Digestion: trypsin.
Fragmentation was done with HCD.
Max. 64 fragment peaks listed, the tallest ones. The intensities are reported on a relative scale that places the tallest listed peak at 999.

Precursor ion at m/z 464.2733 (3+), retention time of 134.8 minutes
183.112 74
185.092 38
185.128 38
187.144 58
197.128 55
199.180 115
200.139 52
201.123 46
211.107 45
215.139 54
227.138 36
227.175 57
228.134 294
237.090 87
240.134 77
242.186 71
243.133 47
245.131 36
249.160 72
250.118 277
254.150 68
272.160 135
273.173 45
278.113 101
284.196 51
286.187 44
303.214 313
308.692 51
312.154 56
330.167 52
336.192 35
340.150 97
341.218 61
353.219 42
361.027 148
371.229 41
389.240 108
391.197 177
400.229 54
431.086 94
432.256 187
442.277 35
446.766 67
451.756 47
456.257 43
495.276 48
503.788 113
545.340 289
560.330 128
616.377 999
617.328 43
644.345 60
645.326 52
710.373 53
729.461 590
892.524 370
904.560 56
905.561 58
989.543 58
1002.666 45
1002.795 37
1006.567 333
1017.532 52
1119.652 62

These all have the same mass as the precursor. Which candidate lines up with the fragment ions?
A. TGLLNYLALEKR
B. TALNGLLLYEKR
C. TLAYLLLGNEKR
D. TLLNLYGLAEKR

A

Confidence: 99%
Fragment annotation: {"int(LA)": 185.128, "int(LL-CO)": 199.180, "int(LN-CO)": 200.139, "int(LE-CO)": 215.139, "int(LL)": 227.175, "int(LN)": 228.134, "int(LE)": 243.133, "int(NY-CO)": 250.118, "b(3)-H2O": 254.150, "b(3)": 272.160, "y(4)^2": 273.173, "int(NY)": 278.113, "int(GLL)": 284.196, "y(2)-NH3": 286.187, "y(2)": 303.214, "y(5)^2": 308.692, "int(LLN)": 341.218, "int(LEK-H2O)": 353.219, "int(LEK)": 371.229, "int(LNY)": 391.197, "y(3)": 432.256, "y(7)^2": 446.766, "y(8)-NH3^2": 495.276, "y(8)^2": 503.788, "y(4)": 545.340, "y(9)^2": 560.330, "y(5)": 616.377, "b(6)-H2O": 644.345, "b(6)-NH3": 645.326, "y(6)": 729.461, "y(7)": 892.524, "y(8)-NH3": 989.543, "y(8)": 1006.567, "y(9)": 1119.652}